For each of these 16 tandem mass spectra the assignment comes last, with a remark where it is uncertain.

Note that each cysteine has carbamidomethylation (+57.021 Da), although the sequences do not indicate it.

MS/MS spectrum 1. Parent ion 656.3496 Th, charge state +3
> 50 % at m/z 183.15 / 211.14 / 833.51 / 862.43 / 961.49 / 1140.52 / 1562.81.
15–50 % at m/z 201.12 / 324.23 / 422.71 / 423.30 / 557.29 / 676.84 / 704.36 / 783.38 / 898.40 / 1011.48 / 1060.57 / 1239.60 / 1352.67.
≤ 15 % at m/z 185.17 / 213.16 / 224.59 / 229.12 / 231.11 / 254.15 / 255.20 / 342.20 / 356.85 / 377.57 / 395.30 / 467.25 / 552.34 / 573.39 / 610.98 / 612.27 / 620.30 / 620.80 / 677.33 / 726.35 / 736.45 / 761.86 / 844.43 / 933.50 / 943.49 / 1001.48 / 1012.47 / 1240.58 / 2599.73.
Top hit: TKSALLNSLPKMYEM(+15.99)PK [50%]; TKSALLNSLPKM(+15.99)YEMPK [40%]
Protein match: Beta-mannosidase (BKM63_00825, A0A1J7CQC6)
Fragment assignments (first sequence):
  1239.60 y10+
  620.30 y10++
  677.33 y11++
  933.50 y16++
  862.43 b15++
  1562.81 y13-NH3+

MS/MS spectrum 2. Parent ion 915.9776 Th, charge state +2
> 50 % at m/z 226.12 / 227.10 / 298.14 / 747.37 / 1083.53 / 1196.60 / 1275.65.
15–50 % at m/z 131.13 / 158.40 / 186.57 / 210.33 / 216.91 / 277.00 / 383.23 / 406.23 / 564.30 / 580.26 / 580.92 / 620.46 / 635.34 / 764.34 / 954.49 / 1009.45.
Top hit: (-17.03)-QLLPEAIESQYAVTSAK [90%]
Formula: C82H131N19O28; Protein match: beta-N-acetylhexosaminidase (Fjoh_2039, A5FIA4)
Fragment assignments:
  406.23 y4+
  954.49 y9+
  1083.53 y10+
  1196.60 y11+
  747.37 y14++
  564.30 b5+
  635.34 b6+
  298.14 internal PEA

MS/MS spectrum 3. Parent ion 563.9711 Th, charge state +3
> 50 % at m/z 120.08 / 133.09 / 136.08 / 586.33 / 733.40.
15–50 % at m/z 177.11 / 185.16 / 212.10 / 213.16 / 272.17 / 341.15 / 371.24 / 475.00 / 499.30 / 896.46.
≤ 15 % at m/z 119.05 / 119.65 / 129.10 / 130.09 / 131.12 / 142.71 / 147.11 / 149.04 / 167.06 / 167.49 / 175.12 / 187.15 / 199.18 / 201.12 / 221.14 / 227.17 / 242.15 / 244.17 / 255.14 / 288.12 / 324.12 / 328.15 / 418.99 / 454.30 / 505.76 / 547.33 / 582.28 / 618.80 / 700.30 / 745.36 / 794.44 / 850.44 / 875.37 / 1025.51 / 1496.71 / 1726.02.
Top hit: IVLQPNEYFSQVPR [99%]
Formula: C78H120N20O22; Protein match: DUF4270 domain-containing protein (SAMN05444388_10815, A0A1M5R535)
Fragment assignments:
  175.12 y1+
  272.17 y2+
  371.24 y3+
  499.30 y4+
  586.33 y5+
  733.40 y6+
  896.46 y7+
  1025.51 y8+
  618.80 y10++
  213.16 b2+
  454.30 b4+
  794.44 b7+
  255.14 y2-NH3+
  185.16 a2+
  212.10 internal PN
  242.15 internal LQ
  341.15 internal PNE
  120.08 Imm-F
  136.08 Imm-Y

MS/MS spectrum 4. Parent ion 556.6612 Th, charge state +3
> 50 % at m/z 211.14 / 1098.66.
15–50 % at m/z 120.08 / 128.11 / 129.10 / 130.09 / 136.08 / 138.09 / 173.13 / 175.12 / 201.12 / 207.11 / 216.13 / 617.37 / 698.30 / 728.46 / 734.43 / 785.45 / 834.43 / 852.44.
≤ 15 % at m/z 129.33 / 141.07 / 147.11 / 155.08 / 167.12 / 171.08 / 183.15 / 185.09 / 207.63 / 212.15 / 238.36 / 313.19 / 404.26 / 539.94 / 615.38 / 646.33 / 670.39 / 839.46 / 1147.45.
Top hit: VTGPSKPSSVIQNIIK [90%]
Formula: C74H130N20O23; Protein match: SprC (sprC, A1E5U3)
Fragment assignments:
  147.11 y1+
  615.38 y5+
  728.46 y6+
  1098.66 y10+
  734.43 y14++
  201.12 b2+
  129.10 y1-H2O+
  130.09 y1-NH3+
  173.13 a2+
  313.19 internal PSK

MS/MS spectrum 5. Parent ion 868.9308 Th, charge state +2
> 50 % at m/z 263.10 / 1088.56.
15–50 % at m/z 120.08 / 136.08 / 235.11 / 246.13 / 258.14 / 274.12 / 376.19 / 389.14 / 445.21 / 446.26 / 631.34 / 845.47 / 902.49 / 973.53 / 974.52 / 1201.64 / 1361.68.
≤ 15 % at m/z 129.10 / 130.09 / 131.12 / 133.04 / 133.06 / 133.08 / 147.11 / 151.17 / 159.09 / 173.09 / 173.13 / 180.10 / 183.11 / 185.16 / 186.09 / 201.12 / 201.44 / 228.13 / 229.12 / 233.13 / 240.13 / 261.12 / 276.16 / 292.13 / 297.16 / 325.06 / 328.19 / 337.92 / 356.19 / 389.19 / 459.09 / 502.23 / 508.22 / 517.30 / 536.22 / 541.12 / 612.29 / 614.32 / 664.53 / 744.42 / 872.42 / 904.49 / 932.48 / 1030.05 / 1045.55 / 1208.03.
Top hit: DFICLDAGTINAGIEK [90%]; DFICLDAGTLNAGIEK [10%]
Formula: C75H121N19O26S
Fragment assignments (first sequence):
  147.11 y1+
  276.16 y2+
  446.26 y4+
  517.30 y5+
  631.34 y6+
  744.42 y7+
  845.47 y8+
  902.49 y9+
  973.53 y10+
  1088.56 y11+
  1201.64 y12+
  1361.68 y13+
  263.10 b2+
  376.19 b3+
  536.22 b4+
  129.10 y1-H2O+
  130.09 y1-NH3+
  258.14 y2-H2O+
  614.32 y6-NH3+
  235.11 a2+
  508.22 a4+
  186.09 internal NA
  201.12 internal LD-CO
  228.13 internal IN
  229.12 internal LD
  246.13 internal IC-CO
  274.12 internal IC
  356.19 internal INAG
  502.23 internal ICLD
  120.08 Imm-F
  133.04 Imm-C(cam)

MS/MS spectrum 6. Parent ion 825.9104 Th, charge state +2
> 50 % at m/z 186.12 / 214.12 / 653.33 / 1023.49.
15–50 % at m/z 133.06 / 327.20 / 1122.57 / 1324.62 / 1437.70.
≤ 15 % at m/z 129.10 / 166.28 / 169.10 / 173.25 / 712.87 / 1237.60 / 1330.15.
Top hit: NVLSDVGANQPFFDK [90%]
Formula: C74H111N19O24; Protein match: Pectate lyase (BKM63_19820, A0A1J7BNB4)
Fragment assignments:
  653.33 y5+
  1023.49 y9+
  1122.57 y10+
  1237.60 y11+
  1324.62 y12+
  1437.70 y13+
  214.12 b2+
  327.20 b3+
  129.10 y1-H2O+
  186.12 a2+

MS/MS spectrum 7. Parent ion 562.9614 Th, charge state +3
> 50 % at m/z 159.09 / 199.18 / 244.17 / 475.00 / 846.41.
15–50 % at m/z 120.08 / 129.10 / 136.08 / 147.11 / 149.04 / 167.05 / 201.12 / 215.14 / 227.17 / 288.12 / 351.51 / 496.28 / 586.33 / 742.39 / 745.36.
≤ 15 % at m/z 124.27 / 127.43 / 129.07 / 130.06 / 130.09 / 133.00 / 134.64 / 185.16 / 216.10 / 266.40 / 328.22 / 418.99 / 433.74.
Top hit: LLTADIDVTNNSWPK [99%]
Formula: C75H119N19O25
Fragment assignments:
  147.11 y1+
  244.17 y2+
  745.36 y6+
  846.41 y7+
  227.17 b2+
  328.22 b3+
  742.39 b7+
  129.10 y1-H2O+
  130.09 y1-NH3+
  496.28 b5-H2O+
  199.18 a2+
  201.12 internal VT
  215.14 internal LT
  216.10 internal TN
  288.12 internal TAD
  159.09 Imm-W

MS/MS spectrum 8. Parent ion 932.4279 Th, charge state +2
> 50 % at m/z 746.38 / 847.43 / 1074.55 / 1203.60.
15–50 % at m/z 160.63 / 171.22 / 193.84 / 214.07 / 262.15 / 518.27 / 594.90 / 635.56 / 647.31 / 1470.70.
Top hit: GNDCTLENLTVENTAGR [90%]
Formula: C73H122N24O31S; Protein match: Pectinesterase (BKM63_19810, A0A1J7C3U7)
Fragment assignments:
  518.27 y5+
  647.31 y6+
  746.38 y7+
  847.43 y8+
  1074.55 y10+
  1203.60 y11+

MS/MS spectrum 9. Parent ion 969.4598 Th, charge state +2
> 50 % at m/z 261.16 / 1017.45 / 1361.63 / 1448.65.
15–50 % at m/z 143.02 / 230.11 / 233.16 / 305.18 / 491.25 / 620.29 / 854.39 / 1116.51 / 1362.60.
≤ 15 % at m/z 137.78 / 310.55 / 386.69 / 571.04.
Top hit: IFTQSGSTVYSFEADTGK [99%]
Formula: C86H128N20O31; Protein match: Outer membrane protein assembly factor BamB, contains PQQ-like beta-propeller repeat (SAMN05444388_10182, A0A1M6RVF6)
Fragment assignments:
  305.18 y3+
  491.25 y5+
  620.29 y6+
  854.39 y8+
  1017.45 y9+
  1116.51 y10+
  1361.63 y13+
  1448.65 y14+
  261.16 b2+
  233.16 a2+
  230.11 internal TQ

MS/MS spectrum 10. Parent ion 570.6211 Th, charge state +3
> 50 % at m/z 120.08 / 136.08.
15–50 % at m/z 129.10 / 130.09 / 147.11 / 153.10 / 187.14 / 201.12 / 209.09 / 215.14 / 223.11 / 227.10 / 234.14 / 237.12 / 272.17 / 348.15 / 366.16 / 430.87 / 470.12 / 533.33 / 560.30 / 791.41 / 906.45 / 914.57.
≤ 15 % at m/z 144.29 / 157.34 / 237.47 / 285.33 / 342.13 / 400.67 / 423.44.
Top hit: TYTIVPEDEEVTVSK [90%]
Formula: C75H120N16O29
Fragment assignments:
  147.11 y1+
  234.14 y2+
  533.33 y5+
  791.41 y7+
  906.45 y8+
  366.16 b3+
  129.10 y1-H2O+
  130.09 y1-NH3+
  348.15 b3-H2O+
  560.30 b5-H2O+
  237.12 a2+
  187.14 internal TI-CO
  201.12 internal VT
  209.09 internal PE-H2O
  215.14 internal TI
  227.10 internal PE
  342.13 internal PED
  136.08 Imm-Y

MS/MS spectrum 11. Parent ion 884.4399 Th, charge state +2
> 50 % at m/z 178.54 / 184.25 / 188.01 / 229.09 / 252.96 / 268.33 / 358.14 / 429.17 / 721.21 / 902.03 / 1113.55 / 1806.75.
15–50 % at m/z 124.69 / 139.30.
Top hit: NNEALLTAFFQQM(+15.99)PK [90%]
Formula: C79H122N20O24S
Fragment assignments:
  1113.55 y9+
  229.09 b2+
  358.14 b3+
  429.17 b4+

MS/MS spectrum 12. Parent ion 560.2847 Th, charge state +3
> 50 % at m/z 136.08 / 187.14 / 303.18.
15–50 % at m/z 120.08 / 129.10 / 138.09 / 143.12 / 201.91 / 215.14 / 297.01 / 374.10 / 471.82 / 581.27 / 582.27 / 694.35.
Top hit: TLGENQQTIIYDQR [90%]
Formula: C71H115N21O26; Protein match: Proline iminopeptidase (SAMN05444388_109127, A0A1M5S570)
Fragment assignments:
  303.18 y2+
  581.27 y4+
  694.35 y5+
  215.14 b2+
  187.14 a2+
  136.08 Imm-Y

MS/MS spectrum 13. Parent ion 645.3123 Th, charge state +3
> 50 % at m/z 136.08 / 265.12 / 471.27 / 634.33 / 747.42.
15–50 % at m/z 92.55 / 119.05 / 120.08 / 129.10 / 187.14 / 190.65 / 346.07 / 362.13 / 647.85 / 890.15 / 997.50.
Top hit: GM(+15.99)NGIREYSYIYPQAR [90%]
Formula: C85H128N24O26S; Protein match: SusC-like TonB-dependent receptor (Fjoh_3337, A5FEL8)
Fragment assignments:
  471.27 y4+
  634.33 y5+
  747.42 y6+
  997.50 y8+
  136.08 Imm-Y

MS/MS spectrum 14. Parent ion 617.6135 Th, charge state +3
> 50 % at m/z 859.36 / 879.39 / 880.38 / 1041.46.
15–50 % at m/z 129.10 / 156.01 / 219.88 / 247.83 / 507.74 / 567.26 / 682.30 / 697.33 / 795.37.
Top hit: KADM(+15.99)TSTQIEYSAM(+15.99)SR [60%]
Fragment assignments:
  567.26 y5+
  859.36 y7+
  879.39 b8+
  795.37 y7-CH4SO+

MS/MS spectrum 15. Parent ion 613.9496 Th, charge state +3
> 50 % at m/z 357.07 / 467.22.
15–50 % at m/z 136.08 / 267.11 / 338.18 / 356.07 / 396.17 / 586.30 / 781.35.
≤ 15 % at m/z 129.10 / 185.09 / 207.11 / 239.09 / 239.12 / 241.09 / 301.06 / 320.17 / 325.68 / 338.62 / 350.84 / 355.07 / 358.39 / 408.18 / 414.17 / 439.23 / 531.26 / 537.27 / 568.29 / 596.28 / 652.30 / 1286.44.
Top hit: SPHNYSIIM(+15.99)EDSQFR [90%]
Formula: C79H118N22O27S; Protein match: SH3 domain-containing protein (SAMN05444388_102241, A0A1M5ITB2)
Fragment assignments:
  537.27 y4+
  652.30 y5+
  781.35 y6+
  185.09 b2+
  136.08 Imm-Y

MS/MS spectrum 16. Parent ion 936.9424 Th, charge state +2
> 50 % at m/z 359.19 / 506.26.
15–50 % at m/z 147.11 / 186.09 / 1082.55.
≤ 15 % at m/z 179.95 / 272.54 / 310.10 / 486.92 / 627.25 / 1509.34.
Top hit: EGQGSGFQNYSIVFPDK [90%]
Formula: C84H121N21O28; Protein match: CubicO group peptidase, beta-lactamase class C family (SAMN05444388_11289, A0A1M5TYA2)
Fragment assignments:
  147.11 y1+
  359.19 y3+
  506.26 y4+
  1082.55 y9+
  186.09 internal GQ

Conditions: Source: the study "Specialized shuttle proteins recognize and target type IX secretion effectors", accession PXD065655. organism=Flavobacterium johnsoniae. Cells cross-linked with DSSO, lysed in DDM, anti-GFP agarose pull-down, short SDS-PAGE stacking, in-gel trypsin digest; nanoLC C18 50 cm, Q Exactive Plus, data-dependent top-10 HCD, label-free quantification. Proteolysis: trypsin. Instrument for these spectra: Q Exactive Plus. Fragment peaks have been charge-reduced to 1+ wherever their charge could be determined.